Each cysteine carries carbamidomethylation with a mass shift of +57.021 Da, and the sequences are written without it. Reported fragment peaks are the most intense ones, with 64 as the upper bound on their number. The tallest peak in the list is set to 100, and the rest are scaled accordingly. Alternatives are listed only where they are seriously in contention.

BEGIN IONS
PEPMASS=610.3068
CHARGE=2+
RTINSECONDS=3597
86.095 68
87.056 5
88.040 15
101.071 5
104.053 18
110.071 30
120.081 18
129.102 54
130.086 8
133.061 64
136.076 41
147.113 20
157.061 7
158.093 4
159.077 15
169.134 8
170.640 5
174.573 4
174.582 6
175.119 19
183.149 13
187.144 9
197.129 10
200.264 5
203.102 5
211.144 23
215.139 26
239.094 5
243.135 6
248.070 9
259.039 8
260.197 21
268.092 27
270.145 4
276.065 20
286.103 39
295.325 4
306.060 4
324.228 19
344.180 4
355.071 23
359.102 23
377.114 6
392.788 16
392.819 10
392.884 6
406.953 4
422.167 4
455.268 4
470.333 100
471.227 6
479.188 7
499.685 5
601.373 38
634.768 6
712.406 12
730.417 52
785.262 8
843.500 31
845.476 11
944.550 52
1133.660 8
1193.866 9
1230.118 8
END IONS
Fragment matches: {"y1": 147.113, "y2": 260.197, "y4": 470.333, "y5": 601.373, "y6": 730.417, "y7": 843.500, "y8": 944.550, "b2": 276.065, "b3": 377.114, "y1-H2O": 129.102, "y1-NH3": 130.086, "y6-H2O": 712.406, "b3-H2O": 359.102, "a1": 88.040, "a2": 248.070, "PL-CO internal": 183.149, "TI-CO internal": 187.144, "TI-H2O internal": 197.129, "PL internal": 211.144, "TI internal": 215.139, "IE internal": 243.135, "PLL internal": 324.228, "TIE internal": 344.180, "MPLL internal": 455.268, "IEMP internal": 471.227, "immonium L/I": 86.095, "immonium M": 104.053}
Candidate peptides:
- DCTIEMPLLK	confident
PTMs: only the fixed ones
Molecular formula: C52H90N12O17S2
Calculated monoisotopic mass: 1218.5988 Da
Intensity explained: 60%
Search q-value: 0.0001
Protein: C-terminal-binding protein 2 (A0A3Q0KVC6)
Position in protein: 24-33
Order not shown by the fragments: D1-C2, P7-L8

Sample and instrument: The biological material was derived from Schistosoma mansoni. Experimental condition: material: esophageal fragment; time: adult, 45 days after mouse infection. Digestion enzyme: trypsin.